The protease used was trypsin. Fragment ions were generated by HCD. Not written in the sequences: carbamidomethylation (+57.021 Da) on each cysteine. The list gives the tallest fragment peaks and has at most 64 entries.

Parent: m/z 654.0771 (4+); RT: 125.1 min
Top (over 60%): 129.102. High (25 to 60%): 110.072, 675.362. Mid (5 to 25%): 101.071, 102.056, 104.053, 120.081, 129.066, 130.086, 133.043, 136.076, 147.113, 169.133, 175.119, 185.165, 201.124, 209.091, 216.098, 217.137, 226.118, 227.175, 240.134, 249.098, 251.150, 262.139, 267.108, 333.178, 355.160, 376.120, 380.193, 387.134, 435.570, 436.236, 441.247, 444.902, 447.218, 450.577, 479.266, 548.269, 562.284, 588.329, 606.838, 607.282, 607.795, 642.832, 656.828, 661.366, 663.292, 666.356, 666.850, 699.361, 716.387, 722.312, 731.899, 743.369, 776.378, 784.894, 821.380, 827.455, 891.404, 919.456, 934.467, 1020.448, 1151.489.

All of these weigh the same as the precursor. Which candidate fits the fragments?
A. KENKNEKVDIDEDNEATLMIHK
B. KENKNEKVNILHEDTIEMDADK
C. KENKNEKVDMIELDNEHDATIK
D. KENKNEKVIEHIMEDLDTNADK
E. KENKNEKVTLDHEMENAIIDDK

KENKNEKVIEHIMEDLDTNADK, option D.

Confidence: 99%
Peak identities: imm E 102.056; imm M 104.053; imm H 110.072; y1-H2O 129.102; y1-NH3 130.086; y1 147.113; internal-TN 216.098; b2-H2O 240.134; internal-EH-H2O 249.098; internal-HI 251.150; y2 262.139; internal-EH 267.108; y3 333.178; b3-NH3 355.160; internal-MED 376.120; internal-IEH 380.193; b7 2+ 436.236; y4 447.218; b11 3+ 450.577; y5 548.269; b10 2+ 606.838; y6 663.292; b11-H2O 2+ 666.356; b11-NH3 2+ 666.850; b11 2+ 675.362; b12 2+ 731.899; b6 743.369; y7 776.378; y8 891.404; b15 2+ 919.456; y9 1020.448; y10 1151.489